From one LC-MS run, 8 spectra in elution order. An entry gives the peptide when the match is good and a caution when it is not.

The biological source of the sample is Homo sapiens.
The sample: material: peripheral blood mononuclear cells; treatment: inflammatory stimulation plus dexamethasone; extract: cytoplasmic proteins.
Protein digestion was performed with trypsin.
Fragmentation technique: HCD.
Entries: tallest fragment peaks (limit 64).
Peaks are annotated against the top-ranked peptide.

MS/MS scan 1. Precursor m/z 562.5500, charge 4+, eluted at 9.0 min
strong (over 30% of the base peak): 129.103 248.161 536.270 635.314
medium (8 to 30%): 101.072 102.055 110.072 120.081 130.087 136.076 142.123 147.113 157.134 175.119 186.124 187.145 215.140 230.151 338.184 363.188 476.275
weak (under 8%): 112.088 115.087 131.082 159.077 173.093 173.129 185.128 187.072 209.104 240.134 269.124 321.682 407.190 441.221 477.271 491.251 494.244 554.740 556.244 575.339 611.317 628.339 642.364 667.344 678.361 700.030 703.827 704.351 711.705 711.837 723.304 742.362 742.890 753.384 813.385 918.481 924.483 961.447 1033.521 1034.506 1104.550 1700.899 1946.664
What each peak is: 101.072 -> immonium Q | 129.103 -> y1-H2O | 130.087 -> y1-NH3 | 147.113 -> y1 | 173.093 -> y3-H2O 2+ | 187.145 -> a2 | 215.140 -> b2 | 230.151 -> y2-H2O | 248.161 -> y2 | 321.682 -> b6 2+ | 363.188 -> y3 | 476.275 -> y4 | 575.339 -> y5 | 642.364 -> b6 | 667.344 -> y13 2+ | 711.705 -> y21 3+ | 753.384 -> y15 2+ | 918.481 -> y9 | 1033.521 -> y10 | 1104.550 -> y11
Peptide: ITGKNQVTATKADGGTQVIDTK as its M+1 isotope (tentative); alternatively ITGKN(deam)QVTATKADGGTQVIDTK (doubtful); alternatively ITGKNQ(deam)VTATKADGGTQVIDTK (doubtful)
Measured neutral mass: 2246.171 Da (M+1 peak)

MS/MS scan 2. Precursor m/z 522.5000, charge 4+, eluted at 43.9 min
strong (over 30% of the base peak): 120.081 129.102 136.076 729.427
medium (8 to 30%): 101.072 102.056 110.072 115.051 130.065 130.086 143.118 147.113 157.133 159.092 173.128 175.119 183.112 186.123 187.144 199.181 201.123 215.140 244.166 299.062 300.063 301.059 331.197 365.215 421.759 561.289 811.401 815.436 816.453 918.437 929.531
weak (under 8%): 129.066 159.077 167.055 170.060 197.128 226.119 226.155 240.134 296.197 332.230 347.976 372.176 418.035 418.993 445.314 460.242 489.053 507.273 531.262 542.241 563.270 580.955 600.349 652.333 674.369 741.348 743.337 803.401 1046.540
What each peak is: 102.056 -> immonium E | 110.072 -> immonium H | 115.051 -> b2 | 129.102 -> y1-H2O | 130.086 -> y1-NH3 | 147.113 -> y1 | 159.092 -> immonium W | 226.155 -> y2-H2O | 244.166 -> y2 | 331.197 -> y3 | 460.242 -> y4 | 561.289 -> y5 | 580.955 -> y15 3+ | 652.333 -> y12 2+ | 674.369 -> y6 | 803.401 -> y7 | 918.437 -> y8 | 1046.540 -> y9
Peptide: GGSGSHNWGTVKDELTESPK as its M+1 isotope (leaning); alternatively GGSGSHN(deam)WGTVKDELTESPK (doubtful)
Measured neutral mass: 2085.971 Da (M+1 peak)

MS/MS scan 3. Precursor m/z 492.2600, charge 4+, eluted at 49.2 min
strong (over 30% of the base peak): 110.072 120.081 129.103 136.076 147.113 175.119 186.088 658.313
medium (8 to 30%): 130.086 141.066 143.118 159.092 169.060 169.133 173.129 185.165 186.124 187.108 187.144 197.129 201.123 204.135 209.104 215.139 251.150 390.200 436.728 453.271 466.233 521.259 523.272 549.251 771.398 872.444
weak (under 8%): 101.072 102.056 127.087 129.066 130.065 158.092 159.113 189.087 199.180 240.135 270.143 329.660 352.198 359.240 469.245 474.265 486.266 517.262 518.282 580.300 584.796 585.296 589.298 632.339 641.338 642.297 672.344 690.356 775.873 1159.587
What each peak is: 102.056 -> immonium E | 110.072 -> immonium H | 129.103 -> y1-H2O | 130.086 -> y1-NH3 | 147.113 -> y1 | 169.060 -> b2-H2O | 186.124 -> y2-H2O | 187.108 -> y2-NH3 | 204.135 -> y2 | 209.104 -> y4-NH3 2+ | 329.660 -> y6 2+ | 352.198 -> internal TLH | 436.728 -> y8 2+ | 486.266 -> y9 2+ | 518.282 -> b5-H2O | 521.259 -> y5 | 523.272 -> y15 3+ | 580.300 -> y11 2+ | 589.298 -> b6-H2O | 632.339 -> y18 3+ | 658.313 -> y6 | 690.356 -> b7-H2O | 771.398 -> y7 | 872.444 -> y8 | 1159.587 -> y11
Peptide: AN(deam)VIHATVTSVTLHSTEGK (leaning); alternatively ANVIHATVTSVTLHSTEGK as its M+1 isotope (doubtful)
Measured neutral mass: 1965.011 Da

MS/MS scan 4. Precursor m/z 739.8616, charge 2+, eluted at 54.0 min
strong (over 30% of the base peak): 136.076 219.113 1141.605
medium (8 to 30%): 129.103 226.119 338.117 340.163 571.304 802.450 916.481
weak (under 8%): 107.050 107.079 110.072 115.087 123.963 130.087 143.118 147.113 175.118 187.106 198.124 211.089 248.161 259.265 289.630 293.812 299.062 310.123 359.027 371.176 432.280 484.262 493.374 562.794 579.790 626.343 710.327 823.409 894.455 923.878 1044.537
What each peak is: 129.103 -> y1-H2O | 130.087 -> y1-NH3 | 136.076 -> immonium Y | 147.113 -> y1 | 198.124 -> internal PQ-CO | 226.119 -> internal PQ | 248.161 -> y2 | 310.123 -> a2 | 338.117 -> b2 | 340.163 -> internal PQN | 371.176 -> internal PC(cam)I | 432.280 -> y4 | 484.262 -> internal PC(cam)II | 562.794 -> y10-NH3 2+ | 571.304 -> y10 2+ | 710.327 -> internal PQNPC(cam)I | 802.450 -> y7 | 916.481 -> y8 | 1141.605 -> y10
Peptide: (carb)-YMPQNPC(cam)IIATK (confident)
Elemental formula: C64H103N17O19S2; Monoisotopic mass: 1477.7058 Da; Intensity explained: 61%; Measured neutral mass: 1477.709 Da

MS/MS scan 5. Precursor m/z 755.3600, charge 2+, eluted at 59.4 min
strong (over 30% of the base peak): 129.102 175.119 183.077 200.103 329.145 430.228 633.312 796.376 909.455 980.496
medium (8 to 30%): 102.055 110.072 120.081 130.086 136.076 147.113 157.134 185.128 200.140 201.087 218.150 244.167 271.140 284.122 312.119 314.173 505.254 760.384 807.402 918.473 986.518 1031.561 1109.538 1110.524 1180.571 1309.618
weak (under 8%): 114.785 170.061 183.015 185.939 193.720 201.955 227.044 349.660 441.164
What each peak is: 102.055 -> immonium E | 136.076 -> immonium Y | 157.134 -> internal AL-CO | 175.119 -> y1 | 183.077 -> b2-NH3 | 185.128 -> internal AL | 200.103 -> b2 | 201.087 -> internal EA | 312.119 -> b3-NH3 | 314.173 -> internal EAL | 329.145 -> b3 | 505.254 -> y4 | 633.312 -> y5 | 796.376 -> y6 | 909.455 -> y7 | 980.496 -> y8 | 1109.538 -> y9 | 1180.571 -> y10 | 1309.618 -> y11
Peptide: AQEAEALYQAC(cam)VR as its M+1 isotope (fairly confident)
Elemental formula: C63H101N19O22S; Monoisotopic mass: 1507.7089 Da; Intensity explained: 54%; Measured neutral mass: 1508.705 Da (M+1 peak)

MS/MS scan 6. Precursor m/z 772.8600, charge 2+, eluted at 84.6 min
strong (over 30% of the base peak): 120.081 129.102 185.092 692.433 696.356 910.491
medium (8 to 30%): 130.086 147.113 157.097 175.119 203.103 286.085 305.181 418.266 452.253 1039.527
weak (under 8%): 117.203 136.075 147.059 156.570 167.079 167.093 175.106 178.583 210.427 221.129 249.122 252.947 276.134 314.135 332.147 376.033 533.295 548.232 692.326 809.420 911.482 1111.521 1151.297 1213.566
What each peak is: 129.102 -> y1-H2O | 130.086 -> y1-NH3 | 136.075 -> immonium Y | 147.113 -> y1 | 305.181 -> y3 | 418.266 -> y4 | 533.295 -> y5 | 692.326 -> y12-NH3 2+ | 696.356 -> y6 | 910.491 -> y8 | 1039.527 -> y9
Peptide: (carb)-TTEMETIYDLGTK (confident)
Elemental formula: C65H105N15O26S; Monoisotopic mass: 1543.7076 Da; Intensity explained: 38%; Measured neutral mass: 1543.705 Da

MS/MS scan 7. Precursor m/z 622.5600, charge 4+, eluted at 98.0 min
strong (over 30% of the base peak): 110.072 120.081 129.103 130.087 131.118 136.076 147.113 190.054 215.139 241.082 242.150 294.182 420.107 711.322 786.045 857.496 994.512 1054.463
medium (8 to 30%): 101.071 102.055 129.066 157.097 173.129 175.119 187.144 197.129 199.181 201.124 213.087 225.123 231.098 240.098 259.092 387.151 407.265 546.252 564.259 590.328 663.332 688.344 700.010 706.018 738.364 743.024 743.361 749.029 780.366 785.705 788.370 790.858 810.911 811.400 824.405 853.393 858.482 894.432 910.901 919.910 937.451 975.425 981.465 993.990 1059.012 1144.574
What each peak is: 101.071 -> immonium Q | 102.055 -> immonium E | 110.072 -> immonium H | 120.081 -> immonium F | 129.103 -> y1-H2O | 130.087 -> y1-NH3 | 147.113 -> y1 | 225.123 -> b2-NH3 | 242.150 -> b2 | 294.182 -> y2 | 387.151 -> internal QEE | 407.265 -> y3 | 546.252 -> y9-H2O 2+ | 706.018 -> y18 3+ | 738.364 -> y6 | 749.029 -> y19 3+ | 853.393 -> y7 | 937.451 -> y16 2+ | 993.990 -> y17 2+
Peptide: IQEELSALRAEHQQDSEDLFK as its M+1 isotope (fairly confident)
Elemental formula: C106H168N30O39; Monoisotopic mass: 2485.2085 Da; Intensity explained: 37%; Measured neutral mass: 2486.211 Da (M+1 peak)

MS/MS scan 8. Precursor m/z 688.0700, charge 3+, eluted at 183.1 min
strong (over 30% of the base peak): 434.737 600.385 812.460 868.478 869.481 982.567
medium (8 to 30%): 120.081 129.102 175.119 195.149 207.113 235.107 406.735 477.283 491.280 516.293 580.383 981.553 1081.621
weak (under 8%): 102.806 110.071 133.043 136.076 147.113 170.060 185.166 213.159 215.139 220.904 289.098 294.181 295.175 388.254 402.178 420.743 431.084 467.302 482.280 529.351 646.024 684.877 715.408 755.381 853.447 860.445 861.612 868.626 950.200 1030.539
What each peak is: 133.043 -> a1 | 175.119 -> y1 | 185.166 -> internal LV-CO | 213.159 -> internal LV | 289.098 -> b2 | 402.178 -> b3 | 406.735 -> y7 2+ | 434.737 -> b8 2+ | 482.280 -> b9-H2O 2+ | 491.280 -> b9 2+ | 529.351 -> y4 | 600.385 -> y5 | 715.408 -> y6 | 755.381 -> b7 | 812.460 -> y7 | 868.478 -> b8 | 869.481 -> y8 | 981.553 -> b9 | 982.567 -> y9 | 1081.621 -> y10
Peptide: C(cam)QLKGPALLVLGPDAIQLR (fairly confident)
Elemental formula: C92H160N26O25S; Monoisotopic mass: 2061.1769 Da; Intensity explained: 66%; Measured neutral mass: 2061.188 Da